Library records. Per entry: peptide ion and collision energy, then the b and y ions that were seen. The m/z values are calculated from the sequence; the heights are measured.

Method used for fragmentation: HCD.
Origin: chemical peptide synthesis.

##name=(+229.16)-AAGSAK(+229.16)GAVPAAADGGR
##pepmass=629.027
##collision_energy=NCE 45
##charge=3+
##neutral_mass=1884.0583
#,mz,height [%],label
1,175.119,34.0,y(1)
2,232.140,3.0,y(2)
3,289.162,100.0,y(3)
4,301.207,21.0,b(1)
5,372.244,10.0,b(2)
6,404.189,5.0,y(4)
7,429.266,9.0,b(3)
8,472.800,5.0,b(6)^2
9,475.226,3.0,y(5)
10,501.311,22.0,b(7)^2
11,516.298,13.0,b(4)
12,536.829,40.0,b(8)^2
13,546.263,5.0,y(6)
14,586.364,24.0,b(9)^2
15,587.335,8.0,b(5)
16,617.300,6.0,y(7)
17,634.890,2.0,b(10)^2
18,649.873,2.0,y(12)^2
19,670.409,7.0,b(11)^2
20,685.391,2.0,y(13)^2
21,705.927,1.0,b(12)^2
22,714.353,31.0,y(8)
23,757.418,3.0,y(15)^2
24,792.936,2.0,y(16)^2
25,798.959,2.0,b(14)^2
26,813.421,5.0,y(9)
27,855.981,1.0,b(16)^2
28,884.458,5.0,y(10)
29,941.480,12.0,y(11)
30,944.593,2.0,b(6)
31,1001.614,2.0,b(7)
32,1072.651,3.0,b(8)
//

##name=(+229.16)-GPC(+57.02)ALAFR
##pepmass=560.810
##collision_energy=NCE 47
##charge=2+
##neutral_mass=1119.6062
#,mz,height [%],label
1,175.119,100.0,y(1)
2,287.192,27.0,b(1)
3,322.187,12.0,y(2)
4,384.244,1.0,b(2)
5,393.224,10.0,y(3)
6,506.309,7.0,y(4)
7,544.275,46.0,b(3)
8,577.346,9.0,y(5)
9,615.312,86.0,b(4)
10,728.396,32.0,b(5)
11,737.376,6.0,y(6)
12,799.433,9.0,b(6)
13,834.429,7.0,y(7)
//

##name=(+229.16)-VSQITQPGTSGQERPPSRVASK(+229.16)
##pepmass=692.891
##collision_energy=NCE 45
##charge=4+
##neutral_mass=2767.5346
#,mz,height [%],label
1,329.239,28.0,b(1)
2,376.276,9.0,y(1)
3,409.589,3.0,y(9)^3
4,416.271,28.0,b(2)
5,463.308,11.0,y(2)
6,487.303,3.0,y(7)^2
7,534.345,11.0,y(3)
8,535.830,20.0,y(8)^2
9,544.329,100.0,b(3)
10,613.880,5.0,y(9)^2
11,628.348,7.0,y(16)^3
12,633.413,9.0,y(4)
13,657.413,36.0,b(4)
14,742.431,2.0,y(11)^2
15,758.461,18.0,b(5)
16,770.941,2.0,y(12)^2
17,798.429,1.0,b(21)^3
18,814.108,1.0,y(21)^3
19,814.458,3.0,y(13)^2
20,849.952,1.0,b(14)^2
21,864.981,5.0,y(14)^2
22,886.520,10.0,b(6)
23,893.492,4.0,y(15)^2
24,942.018,16.0,y(16)^2
25,973.599,2.0,y(7)
26,990.521,1.0,b(17)^2
27,1006.048,1.0,y(17)^2
28,1056.572,5.0,y(18)^2
29,1070.652,16.0,y(8)
30,1228.673,2.0,b(10)
//

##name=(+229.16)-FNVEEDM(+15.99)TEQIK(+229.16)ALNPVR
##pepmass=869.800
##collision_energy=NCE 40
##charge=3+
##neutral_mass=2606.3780
#,mz,height [%],label
1,175.119,100.0,y(1)
2,186.124,13.0,y(3)^2
3,274.187,5.0,y(2)
4,371.240,41.0,y(3)
5,377.239,55.0,b(1)
6,485.283,23.0,y(4)
7,491.282,89.0,b(2)
8,513.835,13.0,y(7)^2
9,570.377,12.0,y(8)^2
10,590.350,57.0,b(3)
11,598.367,18.0,y(5)
12,634.406,20.0,y(9)^2
13,669.404,41.0,y(6)
14,698.927,55.0,y(10)^2
15,719.393,70.0,b(4)
16,749.451,13.0,y(11)^2
17,963.462,80.0,b(6)
18,1026.662,32.0,y(7)
19,1139.746,15.0,y(8)
20,1267.805,18.0,y(9)
21,1396.847,11.0,y(10)
//

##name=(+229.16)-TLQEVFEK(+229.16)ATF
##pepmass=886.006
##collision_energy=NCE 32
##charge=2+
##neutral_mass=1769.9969
#,mz,height [%],label
1,166.086,2.0,y(1)
2,267.134,2.0,y(2)
3,331.218,37.0,b(1)
4,444.302,30.0,b(2)
5,572.361,35.0,b(3)
6,695.429,39.0,y(4)
7,701.403,55.0,b(4)
8,717.424,82.0,b(8)^2
9,752.942,97.0,b(9)^2
10,800.472,49.0,b(5)
11,803.466,100.0,b(10)^2
12,824.472,23.0,y(5)
13,947.540,25.0,b(6)
14,971.540,51.0,y(6)
15,1070.608,37.0,y(7)
16,1076.583,36.0,b(7)
17,1199.651,29.0,y(8)
18,1327.710,31.0,y(9)
19,1440.794,27.0,y(10)
//

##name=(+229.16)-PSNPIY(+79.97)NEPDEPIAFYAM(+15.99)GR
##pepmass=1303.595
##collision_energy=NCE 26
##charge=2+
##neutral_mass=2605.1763
#,mz,height [%],label
1,232.140,14.0,y(2)
2,414.255,24.0,b(2)
3,450.213,15.0,y(4)
4,528.298,100.0,b(3)
5,613.276,14.0,y(5)
6,738.435,28.0,b(5)
7,760.345,14.0,y(6)
8,831.382,23.0,y(7)
9,981.464,17.0,b(6)
10,1041.519,53.0,y(9)
11,1095.507,12.0,b(7)
12,1170.561,77.0,y(10)
13,1224.550,70.0,b(8)
14,1285.588,9.0,y(11)
15,1382.641,50.0,y(12)
16,1436.630,70.0,b(10)
17,1565.672,27.0,b(11)
18,1625.726,11.0,y(14)
19,1775.809,12.0,b(13)
//

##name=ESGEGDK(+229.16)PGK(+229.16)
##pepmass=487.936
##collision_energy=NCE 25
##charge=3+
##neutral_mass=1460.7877
#,mz,height [%],label
1,217.082,5.0,b(2)
2,265.679,47.0,y(3)^2
3,274.103,3.0,b(3)
4,376.276,10.0,y(1)
5,403.146,3.0,b(4)
6,433.297,8.0,y(2)
7,444.308,21.0,y(4)^2
8,466.730,9.0,b(7)^2
9,501.821,7.0,y(5)^2
10,530.350,100.0,y(3)
11,594.853,5.0,y(7)^2
12,623.364,22.0,y(8)^2
13,666.880,2.0,y(9)^2
14,932.452,6.0,b(7)
//

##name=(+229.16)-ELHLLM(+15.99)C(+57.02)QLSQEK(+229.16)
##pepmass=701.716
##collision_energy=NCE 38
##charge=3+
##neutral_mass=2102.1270
#,mz,height [%],label
1,305.182,84.6,b(3)^2
2,359.213,20.9,b(1)
3,361.724,68.1,b(4)^2
4,376.276,72.5,y(1)
5,418.266,38.5,b(5)^2
6,472.297,47.2,b(2)
7,491.783,48.3,b(6)^2
8,505.318,42.8,y(2)
9,571.799,11.0,b(7)^2
10,609.356,100.0,b(3)
11,633.377,29.7,y(3)
12,635.828,18.7,b(8)^2
13,720.409,98.9,y(4)
14,722.440,50.5,b(4)
15,833.493,39.6,y(5)
16,835.524,27.5,b(5)
17,961.552,7.7,y(6)
18,982.559,5.5,b(6)
19,1121.582,7.7,y(7)
//

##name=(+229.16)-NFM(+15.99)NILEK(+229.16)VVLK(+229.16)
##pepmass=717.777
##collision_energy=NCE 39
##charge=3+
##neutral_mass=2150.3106
#,mz,height [%],label
1,344.213,60.0,b(1)
2,376.276,100.0,y(1)
3,489.360,83.0,y(2)
4,491.282,29.0,b(2)
5,522.881,67.0,y(5)^2
6,587.402,27.0,y(6)^2
7,588.428,65.0,y(3)
8,638.317,7.0,b(3)
9,643.944,29.0,y(7)^2
10,687.497,43.0,y(4)
11,732.918,23.0,b(8)^2
12,752.360,11.0,b(4)
13,757.508,20.0,y(9)^2
14,782.452,15.0,b(9)^2
15,831.986,15.0,b(10)^2
16,865.444,5.0,b(5)
17,888.528,6.0,b(11)^2
18,904.560,3.0,y(11)^2
19,978.528,4.0,b(6)
20,1044.755,5.0,y(5)
21,1107.571,6.0,b(7)
22,1173.797,6.0,y(6)
23,1286.881,4.0,y(7)
//

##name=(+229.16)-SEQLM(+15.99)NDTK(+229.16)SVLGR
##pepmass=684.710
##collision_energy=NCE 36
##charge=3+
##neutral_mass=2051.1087
#,mz,height [%],label
1,175.119,69.0,y(1)
2,232.140,22.0,y(2)
3,317.202,40.0,b(1)
4,345.224,19.0,y(3)
5,444.293,18.0,y(4)
6,444.795,27.0,y(6)^2
7,446.245,83.0,b(2)
8,495.319,50.0,y(7)^2
9,531.325,19.0,y(5)
10,552.832,4.0,y(8)^2
11,574.303,100.0,b(3)
12,609.854,9.0,y(9)^2
13,687.387,37.0,b(4)
//